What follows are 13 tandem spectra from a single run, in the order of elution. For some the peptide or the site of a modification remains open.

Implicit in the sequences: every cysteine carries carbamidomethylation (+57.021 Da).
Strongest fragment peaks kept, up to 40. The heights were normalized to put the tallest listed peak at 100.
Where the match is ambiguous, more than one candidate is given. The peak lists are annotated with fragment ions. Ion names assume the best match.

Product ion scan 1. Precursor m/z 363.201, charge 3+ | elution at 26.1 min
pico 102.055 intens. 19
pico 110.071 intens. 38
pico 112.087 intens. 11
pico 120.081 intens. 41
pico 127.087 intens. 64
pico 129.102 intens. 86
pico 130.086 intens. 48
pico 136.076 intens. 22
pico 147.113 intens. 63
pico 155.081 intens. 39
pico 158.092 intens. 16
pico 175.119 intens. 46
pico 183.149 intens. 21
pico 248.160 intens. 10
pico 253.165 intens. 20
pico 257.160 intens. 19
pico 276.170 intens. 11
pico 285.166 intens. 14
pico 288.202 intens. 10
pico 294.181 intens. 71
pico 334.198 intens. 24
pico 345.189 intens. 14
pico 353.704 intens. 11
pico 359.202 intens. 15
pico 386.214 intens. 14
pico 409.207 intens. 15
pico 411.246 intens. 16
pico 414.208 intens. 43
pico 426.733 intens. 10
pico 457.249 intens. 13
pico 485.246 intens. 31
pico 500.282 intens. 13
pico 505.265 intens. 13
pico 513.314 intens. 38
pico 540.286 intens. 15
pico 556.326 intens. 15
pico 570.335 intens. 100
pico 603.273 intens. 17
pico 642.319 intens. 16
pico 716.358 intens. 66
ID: none found

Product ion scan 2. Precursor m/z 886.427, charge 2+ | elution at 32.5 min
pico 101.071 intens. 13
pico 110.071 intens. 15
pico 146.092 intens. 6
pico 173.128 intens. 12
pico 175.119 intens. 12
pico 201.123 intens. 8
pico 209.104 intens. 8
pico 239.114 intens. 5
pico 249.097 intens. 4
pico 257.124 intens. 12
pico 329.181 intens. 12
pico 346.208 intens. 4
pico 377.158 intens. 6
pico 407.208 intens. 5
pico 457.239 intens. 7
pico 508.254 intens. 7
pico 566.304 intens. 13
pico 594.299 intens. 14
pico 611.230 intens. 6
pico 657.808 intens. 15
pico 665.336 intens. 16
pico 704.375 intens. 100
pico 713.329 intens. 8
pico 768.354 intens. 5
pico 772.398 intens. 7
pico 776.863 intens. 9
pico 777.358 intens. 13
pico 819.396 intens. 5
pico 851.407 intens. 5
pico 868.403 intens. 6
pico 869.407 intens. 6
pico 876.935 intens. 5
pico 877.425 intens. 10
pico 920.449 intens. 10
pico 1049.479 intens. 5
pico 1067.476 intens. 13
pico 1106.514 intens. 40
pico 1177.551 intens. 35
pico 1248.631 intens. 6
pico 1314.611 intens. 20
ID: unassigned

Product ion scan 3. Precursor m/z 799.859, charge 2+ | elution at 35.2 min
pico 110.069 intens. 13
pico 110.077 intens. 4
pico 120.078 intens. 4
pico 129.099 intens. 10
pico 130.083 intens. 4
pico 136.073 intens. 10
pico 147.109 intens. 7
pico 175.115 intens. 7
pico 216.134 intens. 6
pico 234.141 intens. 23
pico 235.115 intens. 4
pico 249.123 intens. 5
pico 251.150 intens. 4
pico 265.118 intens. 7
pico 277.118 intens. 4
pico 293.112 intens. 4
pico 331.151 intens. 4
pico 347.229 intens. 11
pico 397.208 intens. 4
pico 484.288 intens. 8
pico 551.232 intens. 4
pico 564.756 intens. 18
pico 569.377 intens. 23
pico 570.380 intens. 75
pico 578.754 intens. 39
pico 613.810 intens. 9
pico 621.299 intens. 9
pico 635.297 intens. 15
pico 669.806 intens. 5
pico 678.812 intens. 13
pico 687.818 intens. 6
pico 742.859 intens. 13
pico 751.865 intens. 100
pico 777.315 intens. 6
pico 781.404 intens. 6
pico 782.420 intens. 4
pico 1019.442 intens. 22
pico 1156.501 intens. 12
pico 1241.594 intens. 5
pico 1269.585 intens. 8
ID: none found

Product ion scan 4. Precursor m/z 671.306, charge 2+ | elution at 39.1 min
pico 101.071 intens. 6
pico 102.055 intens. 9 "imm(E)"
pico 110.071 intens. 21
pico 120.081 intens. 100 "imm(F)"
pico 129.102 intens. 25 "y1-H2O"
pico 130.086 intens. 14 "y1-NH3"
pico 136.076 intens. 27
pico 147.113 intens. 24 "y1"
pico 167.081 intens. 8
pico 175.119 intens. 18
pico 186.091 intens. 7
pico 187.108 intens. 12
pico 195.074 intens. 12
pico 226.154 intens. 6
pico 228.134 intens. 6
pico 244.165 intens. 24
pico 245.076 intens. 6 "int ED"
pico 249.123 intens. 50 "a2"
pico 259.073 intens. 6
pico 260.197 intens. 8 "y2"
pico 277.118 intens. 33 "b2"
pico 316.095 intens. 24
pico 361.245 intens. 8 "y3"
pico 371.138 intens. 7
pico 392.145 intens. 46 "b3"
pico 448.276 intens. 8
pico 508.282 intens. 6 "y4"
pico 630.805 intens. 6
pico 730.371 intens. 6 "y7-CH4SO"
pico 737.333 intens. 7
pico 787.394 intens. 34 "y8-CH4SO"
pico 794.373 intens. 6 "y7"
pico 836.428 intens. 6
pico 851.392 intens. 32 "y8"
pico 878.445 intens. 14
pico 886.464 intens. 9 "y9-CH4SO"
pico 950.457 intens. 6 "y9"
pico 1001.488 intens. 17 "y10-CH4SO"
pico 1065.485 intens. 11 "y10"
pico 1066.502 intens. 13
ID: FEDVGGNDM[Oxidation]TLK
Match confidence: highly likely
Mods: oxidation on M9
Calculated monoisotopic mass: 1340.5918 Da
Bond coverage: 8 of 11
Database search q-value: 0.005
Organism: Homo sapiens

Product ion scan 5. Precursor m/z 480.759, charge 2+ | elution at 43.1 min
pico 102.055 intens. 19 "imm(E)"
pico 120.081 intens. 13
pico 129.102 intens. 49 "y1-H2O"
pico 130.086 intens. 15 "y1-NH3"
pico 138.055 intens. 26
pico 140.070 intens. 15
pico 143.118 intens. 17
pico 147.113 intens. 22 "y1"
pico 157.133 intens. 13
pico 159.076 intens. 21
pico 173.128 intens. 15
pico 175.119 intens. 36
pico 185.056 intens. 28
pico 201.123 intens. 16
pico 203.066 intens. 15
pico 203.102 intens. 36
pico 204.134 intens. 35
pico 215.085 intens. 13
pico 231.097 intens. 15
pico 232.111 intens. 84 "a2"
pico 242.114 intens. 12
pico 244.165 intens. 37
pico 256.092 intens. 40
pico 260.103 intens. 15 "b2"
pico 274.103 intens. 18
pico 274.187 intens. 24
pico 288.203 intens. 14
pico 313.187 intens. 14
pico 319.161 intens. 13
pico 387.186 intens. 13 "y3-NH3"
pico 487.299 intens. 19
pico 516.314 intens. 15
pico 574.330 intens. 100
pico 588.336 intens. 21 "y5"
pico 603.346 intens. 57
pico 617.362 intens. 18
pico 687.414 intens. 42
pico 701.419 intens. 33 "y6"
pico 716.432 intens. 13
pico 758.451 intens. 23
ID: CVIALQEK
Match confidence: about even
Not ruled out: ADSLSSPRK (less likely)
The evidence is split between these peptides.

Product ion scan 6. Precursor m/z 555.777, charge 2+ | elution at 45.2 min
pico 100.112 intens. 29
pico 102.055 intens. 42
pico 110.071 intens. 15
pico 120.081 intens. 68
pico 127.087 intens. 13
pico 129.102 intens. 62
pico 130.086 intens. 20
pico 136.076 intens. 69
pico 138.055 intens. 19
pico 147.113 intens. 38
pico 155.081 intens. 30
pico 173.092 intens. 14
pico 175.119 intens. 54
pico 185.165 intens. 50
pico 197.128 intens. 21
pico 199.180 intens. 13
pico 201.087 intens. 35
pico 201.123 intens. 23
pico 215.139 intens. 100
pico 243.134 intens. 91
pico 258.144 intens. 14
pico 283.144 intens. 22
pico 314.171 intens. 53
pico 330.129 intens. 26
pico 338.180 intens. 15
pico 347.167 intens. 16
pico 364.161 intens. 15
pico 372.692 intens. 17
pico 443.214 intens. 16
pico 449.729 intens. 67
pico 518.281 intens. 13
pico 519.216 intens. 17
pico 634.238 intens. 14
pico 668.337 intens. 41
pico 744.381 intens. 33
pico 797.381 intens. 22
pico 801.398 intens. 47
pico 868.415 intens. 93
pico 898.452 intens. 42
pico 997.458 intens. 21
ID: not identified

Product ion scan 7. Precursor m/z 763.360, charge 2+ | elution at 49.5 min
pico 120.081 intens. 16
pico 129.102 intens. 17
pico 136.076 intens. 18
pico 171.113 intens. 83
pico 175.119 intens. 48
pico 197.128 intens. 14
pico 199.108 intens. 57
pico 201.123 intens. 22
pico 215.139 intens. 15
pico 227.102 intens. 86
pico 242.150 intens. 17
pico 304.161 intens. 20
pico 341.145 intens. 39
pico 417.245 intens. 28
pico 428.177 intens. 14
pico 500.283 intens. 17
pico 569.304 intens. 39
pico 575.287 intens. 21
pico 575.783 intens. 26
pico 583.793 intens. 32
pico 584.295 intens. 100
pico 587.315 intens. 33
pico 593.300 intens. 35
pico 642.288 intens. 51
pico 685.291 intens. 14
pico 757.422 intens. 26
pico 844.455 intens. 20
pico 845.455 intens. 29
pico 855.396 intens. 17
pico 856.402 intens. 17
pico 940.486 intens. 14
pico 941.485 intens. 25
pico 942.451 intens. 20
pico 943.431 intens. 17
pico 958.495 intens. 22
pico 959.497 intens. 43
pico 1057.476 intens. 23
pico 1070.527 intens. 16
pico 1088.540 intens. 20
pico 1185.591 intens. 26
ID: none found

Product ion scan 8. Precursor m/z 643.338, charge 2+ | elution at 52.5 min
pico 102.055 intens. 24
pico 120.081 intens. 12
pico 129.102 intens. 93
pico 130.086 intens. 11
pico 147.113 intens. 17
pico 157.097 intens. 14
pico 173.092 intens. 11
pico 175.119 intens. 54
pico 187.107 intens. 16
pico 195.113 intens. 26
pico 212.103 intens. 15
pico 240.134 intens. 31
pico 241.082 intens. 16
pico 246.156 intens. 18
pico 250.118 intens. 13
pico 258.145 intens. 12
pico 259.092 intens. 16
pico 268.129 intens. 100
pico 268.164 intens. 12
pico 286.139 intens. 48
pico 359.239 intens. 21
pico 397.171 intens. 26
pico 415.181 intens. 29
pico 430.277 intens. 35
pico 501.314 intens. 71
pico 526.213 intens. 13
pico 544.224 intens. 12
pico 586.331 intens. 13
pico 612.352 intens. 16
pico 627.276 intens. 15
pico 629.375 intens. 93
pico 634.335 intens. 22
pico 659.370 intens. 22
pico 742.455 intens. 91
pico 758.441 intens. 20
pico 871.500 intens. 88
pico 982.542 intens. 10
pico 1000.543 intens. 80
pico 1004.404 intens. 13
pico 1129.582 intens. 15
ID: no confident match

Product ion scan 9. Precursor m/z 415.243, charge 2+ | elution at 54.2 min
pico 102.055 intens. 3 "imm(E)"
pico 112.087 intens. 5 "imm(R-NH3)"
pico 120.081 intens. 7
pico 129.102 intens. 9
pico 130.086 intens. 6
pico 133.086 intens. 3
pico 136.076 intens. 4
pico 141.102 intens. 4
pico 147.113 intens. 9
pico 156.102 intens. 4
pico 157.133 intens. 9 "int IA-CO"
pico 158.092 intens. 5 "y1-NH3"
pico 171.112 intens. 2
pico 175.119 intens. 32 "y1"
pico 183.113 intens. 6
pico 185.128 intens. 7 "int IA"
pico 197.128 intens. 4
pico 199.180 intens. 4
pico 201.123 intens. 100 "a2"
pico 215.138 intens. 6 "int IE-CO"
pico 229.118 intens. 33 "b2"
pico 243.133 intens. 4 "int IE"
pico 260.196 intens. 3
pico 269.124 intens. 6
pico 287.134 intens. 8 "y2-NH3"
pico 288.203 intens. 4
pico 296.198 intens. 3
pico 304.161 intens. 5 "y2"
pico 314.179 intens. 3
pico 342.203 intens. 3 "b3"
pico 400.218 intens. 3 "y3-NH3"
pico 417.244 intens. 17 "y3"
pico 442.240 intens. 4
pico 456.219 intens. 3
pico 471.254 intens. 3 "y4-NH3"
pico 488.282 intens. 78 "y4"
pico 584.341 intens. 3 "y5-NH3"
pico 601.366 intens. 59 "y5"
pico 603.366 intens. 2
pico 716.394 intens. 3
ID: DLIAIER
Match confidence: more likely than not
Not ruled out: DILALER (less likely)
The sequence fits with Ile and with Leu.

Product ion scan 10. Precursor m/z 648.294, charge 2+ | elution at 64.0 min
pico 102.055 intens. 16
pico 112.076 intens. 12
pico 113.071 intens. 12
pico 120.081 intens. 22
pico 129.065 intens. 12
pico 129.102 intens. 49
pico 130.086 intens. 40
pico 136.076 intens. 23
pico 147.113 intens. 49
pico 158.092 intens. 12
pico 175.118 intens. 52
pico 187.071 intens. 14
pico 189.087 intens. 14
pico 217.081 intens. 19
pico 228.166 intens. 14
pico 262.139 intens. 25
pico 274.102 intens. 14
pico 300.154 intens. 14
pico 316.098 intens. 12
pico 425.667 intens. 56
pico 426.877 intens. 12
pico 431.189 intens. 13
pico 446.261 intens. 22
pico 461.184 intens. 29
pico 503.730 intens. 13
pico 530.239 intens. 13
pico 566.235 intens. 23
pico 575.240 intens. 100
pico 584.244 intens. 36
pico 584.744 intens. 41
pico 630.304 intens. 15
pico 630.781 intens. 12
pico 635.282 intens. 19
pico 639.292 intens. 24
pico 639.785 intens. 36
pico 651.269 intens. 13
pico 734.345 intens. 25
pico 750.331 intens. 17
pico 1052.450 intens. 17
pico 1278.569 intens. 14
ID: no confident match

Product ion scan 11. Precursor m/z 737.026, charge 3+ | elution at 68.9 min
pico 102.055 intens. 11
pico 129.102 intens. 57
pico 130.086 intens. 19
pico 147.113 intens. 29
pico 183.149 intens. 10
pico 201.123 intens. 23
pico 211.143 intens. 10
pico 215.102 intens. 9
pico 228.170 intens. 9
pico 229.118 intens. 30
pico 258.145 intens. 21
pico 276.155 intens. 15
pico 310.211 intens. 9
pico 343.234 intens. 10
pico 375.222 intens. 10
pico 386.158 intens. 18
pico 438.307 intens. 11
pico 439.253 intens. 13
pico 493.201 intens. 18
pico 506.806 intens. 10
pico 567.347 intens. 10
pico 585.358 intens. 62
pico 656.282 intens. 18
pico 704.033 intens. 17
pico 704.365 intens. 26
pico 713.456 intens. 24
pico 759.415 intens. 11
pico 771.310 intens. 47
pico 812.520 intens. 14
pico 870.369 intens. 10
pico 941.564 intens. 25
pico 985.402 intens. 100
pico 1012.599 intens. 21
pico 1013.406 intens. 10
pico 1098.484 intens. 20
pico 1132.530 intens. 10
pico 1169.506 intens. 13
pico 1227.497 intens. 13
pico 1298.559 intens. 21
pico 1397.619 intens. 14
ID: not identified

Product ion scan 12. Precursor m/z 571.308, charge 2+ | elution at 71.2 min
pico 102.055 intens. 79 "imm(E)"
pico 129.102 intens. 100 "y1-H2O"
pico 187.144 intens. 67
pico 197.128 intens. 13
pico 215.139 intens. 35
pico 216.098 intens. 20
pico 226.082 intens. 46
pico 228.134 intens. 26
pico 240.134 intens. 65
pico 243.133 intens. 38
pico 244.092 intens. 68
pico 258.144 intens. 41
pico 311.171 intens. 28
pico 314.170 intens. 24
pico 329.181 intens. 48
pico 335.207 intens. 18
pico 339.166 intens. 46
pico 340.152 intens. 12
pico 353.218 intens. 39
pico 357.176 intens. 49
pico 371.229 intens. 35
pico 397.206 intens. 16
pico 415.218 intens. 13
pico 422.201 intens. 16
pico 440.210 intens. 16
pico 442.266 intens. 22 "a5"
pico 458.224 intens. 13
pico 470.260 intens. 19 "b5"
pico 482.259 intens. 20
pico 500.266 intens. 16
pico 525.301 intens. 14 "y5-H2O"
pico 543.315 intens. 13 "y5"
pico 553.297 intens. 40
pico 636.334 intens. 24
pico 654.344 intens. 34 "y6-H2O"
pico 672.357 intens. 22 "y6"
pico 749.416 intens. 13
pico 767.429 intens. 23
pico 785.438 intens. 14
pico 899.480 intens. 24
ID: LGTPTEPTTPK
Match confidence: less likely

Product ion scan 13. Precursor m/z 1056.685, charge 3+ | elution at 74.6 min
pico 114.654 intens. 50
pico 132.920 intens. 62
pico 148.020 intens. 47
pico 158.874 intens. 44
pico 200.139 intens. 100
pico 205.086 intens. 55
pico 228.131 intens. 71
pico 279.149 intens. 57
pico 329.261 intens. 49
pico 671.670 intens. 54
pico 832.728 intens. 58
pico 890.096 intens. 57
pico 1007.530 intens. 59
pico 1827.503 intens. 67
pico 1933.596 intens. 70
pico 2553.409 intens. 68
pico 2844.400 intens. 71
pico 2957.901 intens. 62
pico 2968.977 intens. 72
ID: no reliable match

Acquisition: Species: Homo sapiens. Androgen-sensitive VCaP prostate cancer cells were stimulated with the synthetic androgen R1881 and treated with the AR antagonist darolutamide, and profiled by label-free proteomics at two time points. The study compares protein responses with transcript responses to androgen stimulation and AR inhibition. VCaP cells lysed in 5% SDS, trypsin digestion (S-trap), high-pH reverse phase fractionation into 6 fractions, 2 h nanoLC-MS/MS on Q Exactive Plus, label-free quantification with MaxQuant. Proteolysis: trypsin. Precursors were fragmented using HCD; instrument: Q Exactive Plus.